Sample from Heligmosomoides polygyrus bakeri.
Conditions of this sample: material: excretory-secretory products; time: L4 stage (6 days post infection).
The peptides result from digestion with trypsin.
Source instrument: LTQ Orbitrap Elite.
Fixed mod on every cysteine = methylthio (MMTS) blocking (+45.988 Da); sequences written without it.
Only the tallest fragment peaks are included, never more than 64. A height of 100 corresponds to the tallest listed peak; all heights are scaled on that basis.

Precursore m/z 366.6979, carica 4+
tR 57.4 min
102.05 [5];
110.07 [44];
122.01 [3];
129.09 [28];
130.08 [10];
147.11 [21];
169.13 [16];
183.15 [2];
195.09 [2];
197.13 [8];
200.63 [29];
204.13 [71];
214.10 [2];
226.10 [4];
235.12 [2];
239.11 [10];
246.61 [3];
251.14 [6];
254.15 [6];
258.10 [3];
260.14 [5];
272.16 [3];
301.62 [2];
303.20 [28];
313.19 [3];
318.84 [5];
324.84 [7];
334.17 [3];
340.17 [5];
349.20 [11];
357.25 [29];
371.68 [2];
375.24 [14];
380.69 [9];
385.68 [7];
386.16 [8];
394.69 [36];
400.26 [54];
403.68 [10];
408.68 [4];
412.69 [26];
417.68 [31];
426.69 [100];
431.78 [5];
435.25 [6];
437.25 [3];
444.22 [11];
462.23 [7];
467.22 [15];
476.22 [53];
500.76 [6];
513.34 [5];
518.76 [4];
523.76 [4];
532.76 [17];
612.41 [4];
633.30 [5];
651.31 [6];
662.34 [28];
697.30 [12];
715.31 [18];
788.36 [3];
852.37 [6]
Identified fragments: imm E at 102.05; imm H at 110.07; y1 at 147.11; PV internal at 197.13; y4++ at 200.63; y2 at 204.13; b2 at 239.11; PVG internal at 254.15; b4++ at 258.10; b5++ at 301.62; y3 at 303.20; y7++ at 375.24; y4 at 400.26; b7-H2O++ at 417.68; b7++ at 426.69; y8++ at 431.78; SLHV internal at 437.25; b8-H2O++ at 467.22; b8++ at 476.22; y5 at 513.34; b9-H2O++ at 523.76; b9++ at 532.76; y6 at 612.41; b6-CH4SO at 651.31; b6-H2O at 697.30; b6 at 715.31; b7 at 852.37
Candidate: HTM[+15.9949]ESLHVIPVGK
P(correct): 0.99
Mods: oxidation on M3
Elemental formula: C64H106N18O19S
Monoisotopic mass: 1462.7602 Da
Bonds covered: 10 of 12
Order taken from the database: H1-T2, M3-E4